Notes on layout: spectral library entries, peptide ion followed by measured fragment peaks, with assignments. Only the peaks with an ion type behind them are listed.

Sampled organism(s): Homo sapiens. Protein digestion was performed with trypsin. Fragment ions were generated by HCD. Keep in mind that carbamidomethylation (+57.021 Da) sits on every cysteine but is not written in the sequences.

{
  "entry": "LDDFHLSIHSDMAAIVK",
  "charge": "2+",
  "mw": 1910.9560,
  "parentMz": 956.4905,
  "ions": [[110.072,24,"immonium H"],[129.102,18,"y(1)-H2O+"],[130.087,9,"y(1)-NH3+"],[147.113,16,"y(1)+"],[246.182,41,"y(2)+"],[344.147,8,"b(3)+"],[359.267,14,"y(3)+"],[430.305,7,"y(4)+"],[534.287,36,"y(10)-NH3++"],[600.280,38,"a(5)+"],[628.273,48,"b(5)+"],[632.381,18,"y(6)+"],[640.800,15,"b(11)++"],[641.300,20,"b(11)++ isotope"],[706.322,16,"b(12)++"],[711.386,8,"y(13)++"],[713.364,15,"a(6)+"],[741.359,43,"b(6)+"],[741.837,56,"b(13)++"],[747.419,5,"y(7)+"],[768.350,16,"b(14)-H2O++"],[777.359,83,"b(14)++"],[777.859,100,"b(14)++ isotope"],[784.920,15,"y(14)++"],[810.386,16,"b(7)-H2O+"],[828.387,19,"b(7)+"],[833.906,17,"b(15)++"],[842.435,7,"y(15)++"],[923.461,16,"b(8)-H2O+"],[941.476,8,"b(8)+"],[947.477,15,"precursor-H2O++"],[971.508,26,"y(9)+"],[1078.547,6,"b(9)+"],[1084.585,16,"y(10)+"],[1171.627,50,"y(11)+"],[1280.597,7,"b(11)+"],[1284.710,28,"y(12)+"],[1553.718,15,"b(14)+"]]
}
Confidence: near certain, 99%

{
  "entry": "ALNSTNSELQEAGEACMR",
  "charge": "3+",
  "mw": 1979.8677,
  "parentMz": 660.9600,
  "ions": [[129.066,4,"int AG"],[133.044,3,"immonium C(cam)"],[157.134,34,"a(2)+"],[158.093,3,"y(1)-NH3+"],[159.077,3,"int GE-CO"],[175.119,29,"y(1)+"],[185.129,19,"b(2)+"],[187.072,8,"int GE"],[200.140,12,"int LN-CO"],[202.083,8,"int NS"],[217.082,3,"int SE"],[228.135,3,"int LN"],[230.115,2,"int QE-CO"],[240.098,4,"int QE-H2O"],[242.150,10,"int LQ"],[258.109,20,"int QE"],[299.172,8,"b(3)+"],[306.160,7,"y(2)+"],[371.195,2,"int ELQ"],[449.163,4,"y(3)-NH3+"],[466.192,14,"y(3)+"],[469.243,3,"b(5)-H2O+"],[537.228,43,"y(4)+"],[666.269,20,"y(5)+"],[706.271,3,"y(6)-NH3+"],[723.293,100,"y(6)+"],[794.330,52,"y(7)+"],[799.362,8,"b(8)-H2O+"],[800.350,14,"b(8)-NH3+"],[817.375,12,"b(8)+"],[905.366,9,"y(8)-H2O+"],[923.373,42,"y(8)+"],[1034.409,9,"y(9)-NH3+"],[1051.436,14,"y(9)+"]]
}
Confidence: very likely, 90%

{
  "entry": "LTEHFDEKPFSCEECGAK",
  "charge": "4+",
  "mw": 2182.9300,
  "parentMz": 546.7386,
  "ions": [[102.055,26,"immonium E"],[110.071,55,"immonium H"],[120.080,27,"immonium F"],[129.102,54,"y(1)-H2O+"],[130.086,15,"y(1)-NH3+"],[133.042,35,"immonium C(cam)"],[147.112,22,"y(1)+"],[187.143,100,"a(2)+"],[201.122,15,"y(2)-NH3+"],[215.138,27,"b(2)+"],[217.132,19,"int PF-CO"],[218.150,9,"y(2)+"],[245.127,10,"int PF"],[248.069,10,"int SC"],[249.097,12,"int EH-H2O"],[267.107,10,"int EH"],[275.169,15,"y(3)+"],[368.154,28,"int TEH"],[435.198,25,"y(4)+"],[564.241,23,"y(5)+"],[592.737,27,"y(10)++"],[614.248,42,"y(15)+++"],[657.280,20,"y(16)+++"],[690.953,54,"y(17)+++"],[691.287,82,"y(17)+++ isotope"],[693.284,21,"y(6)+"],[743.336,12,"b(6)+"],[778.820,14,"y(13)++"],[852.345,26,"y(14)++"],[853.329,27,"y(7)+"],[940.342,25,"y(8)+"],[1087.407,10,"y(9)+"],[1184.460,32,"y(10)+"]]
}
Confidence: near certain, 99%

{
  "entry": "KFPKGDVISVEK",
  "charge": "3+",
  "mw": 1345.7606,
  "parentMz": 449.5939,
  "ions": [[102.056,11,"immonium E"],[120.081,23,"immonium F"],[129.103,100,"y(1)-H2O+"],[130.087,18,"y(1)-NH3+"],[147.113,21,"y(1)+"],[258.144,15,"y(2)-H2O+"],[276.154,9,"y(2)+"],[328.674,3,"b(6)-NH3++"],[375.226,5,"y(3)+"],[398.204,7,"int PKGD"],[462.256,17,"y(4)+"],[487.781,4,"y(9)++"],[497.273,6,"int PKGDV"],[536.310,4,"b(10)++"],[575.341,7,"y(5)+"],[674.409,3,"y(6)+"],[772.438,3,"b(7)+"],[846.460,7,"y(8)+"],[974.549,3,"y(9)+"]]
}
Confidence: near certain, 99%